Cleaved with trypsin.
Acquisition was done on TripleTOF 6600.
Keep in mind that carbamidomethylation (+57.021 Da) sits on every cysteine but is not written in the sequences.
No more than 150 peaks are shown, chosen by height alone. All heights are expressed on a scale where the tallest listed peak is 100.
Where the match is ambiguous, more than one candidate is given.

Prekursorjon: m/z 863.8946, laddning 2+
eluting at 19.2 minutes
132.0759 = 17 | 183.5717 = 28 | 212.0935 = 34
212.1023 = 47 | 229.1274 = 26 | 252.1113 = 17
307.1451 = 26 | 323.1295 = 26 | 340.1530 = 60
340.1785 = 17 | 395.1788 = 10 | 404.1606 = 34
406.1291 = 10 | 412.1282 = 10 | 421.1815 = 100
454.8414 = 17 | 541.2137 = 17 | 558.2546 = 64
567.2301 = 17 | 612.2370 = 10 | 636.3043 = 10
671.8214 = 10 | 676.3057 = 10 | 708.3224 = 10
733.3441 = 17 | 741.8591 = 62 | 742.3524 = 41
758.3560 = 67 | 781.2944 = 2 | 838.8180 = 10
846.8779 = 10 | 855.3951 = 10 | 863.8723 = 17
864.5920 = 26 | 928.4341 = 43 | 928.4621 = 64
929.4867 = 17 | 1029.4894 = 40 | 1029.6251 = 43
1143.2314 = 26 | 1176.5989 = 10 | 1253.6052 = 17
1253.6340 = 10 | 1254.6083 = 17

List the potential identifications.
EDPNQNTGISIHNCK [confident]

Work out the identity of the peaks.
307.1451 (y2 +CK) | 421.1815 (y3 +N) | 558.2546 (y4 +H) | 758.3560 (y6 +SI) | 928.4621 (y8 +GI) | 1029.4894 (y9 +T) | 636.3043 (y11^2 +QN) | 741.8591 (y13^2 +PN) | 404.1606 (y3-NH3) | 541.2137 (y4-NH3) | 1253.6052 (y11-H2O) | 1254.6083 (y11-NH3) | 733.3441 (y13-NH3^2) | 781.2944 (b7-H2O) | 855.3951 (precursor-NH3^2) | 212.1023 (int. PN) | 252.1113 (int. HN) | 742.3524 (y13^2 M+1)